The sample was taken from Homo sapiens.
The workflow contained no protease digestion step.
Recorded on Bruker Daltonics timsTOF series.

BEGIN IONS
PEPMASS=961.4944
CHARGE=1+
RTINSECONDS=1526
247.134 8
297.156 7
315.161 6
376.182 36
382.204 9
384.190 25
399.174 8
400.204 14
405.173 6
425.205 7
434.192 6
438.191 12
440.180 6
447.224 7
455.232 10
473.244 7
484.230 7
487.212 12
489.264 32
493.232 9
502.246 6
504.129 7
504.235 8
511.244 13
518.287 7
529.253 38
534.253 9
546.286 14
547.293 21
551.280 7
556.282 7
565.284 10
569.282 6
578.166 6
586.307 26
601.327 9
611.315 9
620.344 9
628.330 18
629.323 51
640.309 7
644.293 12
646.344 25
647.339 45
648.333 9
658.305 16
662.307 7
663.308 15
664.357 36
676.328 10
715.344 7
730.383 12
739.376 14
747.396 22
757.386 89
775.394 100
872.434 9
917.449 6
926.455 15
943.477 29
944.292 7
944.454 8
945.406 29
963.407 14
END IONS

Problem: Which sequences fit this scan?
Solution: FVELGTQPA - 99%

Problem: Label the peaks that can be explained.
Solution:
315.161 y3
473.244 y5
586.307 y6
715.344 y7
247.134 b2
376.182 b3
489.264 b4
546.286 b5
647.339 b6
775.394 b7
872.434 b8
297.156 y3-H2O
399.174 y4-NH3
455.232 y5-H2O
569.282 y6-NH3
629.323 b6-H2O
757.386 b7-H2O
518.287 a5
747.396 a7
943.477 prec-H2O
944.454 prec-NH3
648.333 b6 M+1

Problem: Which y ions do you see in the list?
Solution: y3, y5, y6 and y7.